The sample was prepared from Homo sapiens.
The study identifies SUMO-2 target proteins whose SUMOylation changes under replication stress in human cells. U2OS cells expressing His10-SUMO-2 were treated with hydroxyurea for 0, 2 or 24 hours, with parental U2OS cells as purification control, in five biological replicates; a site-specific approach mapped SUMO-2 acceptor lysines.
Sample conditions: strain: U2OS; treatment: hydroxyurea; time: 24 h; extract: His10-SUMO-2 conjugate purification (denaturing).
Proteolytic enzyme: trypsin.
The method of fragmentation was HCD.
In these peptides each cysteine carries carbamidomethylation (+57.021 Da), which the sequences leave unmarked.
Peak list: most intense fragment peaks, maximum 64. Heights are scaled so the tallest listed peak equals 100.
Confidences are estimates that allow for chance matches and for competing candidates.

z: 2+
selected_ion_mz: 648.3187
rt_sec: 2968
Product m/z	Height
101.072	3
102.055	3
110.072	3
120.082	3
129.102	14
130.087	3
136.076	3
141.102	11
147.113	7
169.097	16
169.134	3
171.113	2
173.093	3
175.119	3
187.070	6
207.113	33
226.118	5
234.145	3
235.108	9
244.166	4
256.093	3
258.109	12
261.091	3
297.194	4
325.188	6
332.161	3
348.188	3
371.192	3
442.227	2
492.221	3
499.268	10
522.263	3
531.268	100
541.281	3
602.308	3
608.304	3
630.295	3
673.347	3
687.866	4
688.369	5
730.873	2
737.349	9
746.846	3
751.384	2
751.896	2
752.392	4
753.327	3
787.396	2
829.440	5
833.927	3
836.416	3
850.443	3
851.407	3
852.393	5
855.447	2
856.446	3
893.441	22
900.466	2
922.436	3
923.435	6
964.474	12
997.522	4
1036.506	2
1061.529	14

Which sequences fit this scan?
SFPAGVEM(ox)INSK
Confidence in the match: very strong

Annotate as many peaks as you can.
102.06 [E immonium]; 120.08 [F immonium]; 129.10 [y1-H2O]; 130.09 [y1-NH3]; 141.10 [PA-CO internal]; 147.11 [y1]; 169.10 [PA internal]; 207.11 [a2]; 226.12 [PAG internal]; 234.15 [y2]; 235.11 [b2]; 325.19 [PAGV internal]; 332.16 [b3]; 348.19 [y3]; 499.27 [y10-CH4SO^2]; 522.26 [y10-H2O^2]; 531.27 [y10^2]; 541.28 [b6-H2O]; 608.30 [y5]; 673.35 [y6-CH4SO]; 737.35 [y6]; 829.44 [y8-CH4SO]; 836.42 [y7]; 893.44 [y8]; 964.47 [y9]; 1061.53 [y10]